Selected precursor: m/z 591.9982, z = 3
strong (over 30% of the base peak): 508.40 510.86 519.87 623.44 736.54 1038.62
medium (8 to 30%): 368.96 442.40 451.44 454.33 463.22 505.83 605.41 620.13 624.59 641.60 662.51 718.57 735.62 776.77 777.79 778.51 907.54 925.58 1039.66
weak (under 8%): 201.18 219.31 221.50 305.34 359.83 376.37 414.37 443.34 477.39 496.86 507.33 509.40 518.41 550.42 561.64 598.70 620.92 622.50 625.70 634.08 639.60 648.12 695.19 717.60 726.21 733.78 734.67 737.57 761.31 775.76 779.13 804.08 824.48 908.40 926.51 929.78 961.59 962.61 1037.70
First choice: (+304.21)-ATW(+31.99)ETILDGK(+304.21), fairly high
Formula: C65[13C]14H128N18[15N]2O25
Theoretical neutral mass: 1772.9770 Da
Precursor mass error: -2.4 ppm
Share of listed intensity explained: 71%
Bonds covered: 8 of 9
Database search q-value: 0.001
Protein: SUZ12 polycomb repressive complex 2 subunit (Suz12, A0A8I6AIG5)
Location: 331-340
Precursor neutral mass: 1772.973 Da
Order not shown by the fragments: W3-E4
Marked peaks: y4^2 = 368.96 | b1 = 376.37 | y1 = 451.44 | b5-H2O^2 = 454.33 | b5^2 = 463.22 | b2 = 477.39 | y2 = 508.40 | y2 13C = 509.40 | b6-H2O^2 = 510.86 | b6^2 = 519.87 | y3-H2O = 605.41 | y3 = 623.44 | y3 13C = 624.59 | b8^2 = 634.08 | b9^2 = 662.51 | y4-H2O = 718.57 | y4 = 736.54 | y4 13C = 737.57 | b4 = 824.48 | b5-H2O = 907.54 | b5-H2O 13C = 908.40 | b5 = 925.58 | b5 13C = 926.51 | b6 = 1038.62 | b6 13C = 1039.66

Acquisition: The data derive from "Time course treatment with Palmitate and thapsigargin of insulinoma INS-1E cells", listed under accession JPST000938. Sample source (organism): Rattus rattus. Sample conditions: material: INS-1E insulinoma cells; strain: INS-1E. Protease for the digest: trypsin. Instrument = LTQ Orbitrap Velos; fragmentation = CID. The fragment scans are low resolution (about ±0.5 m/z).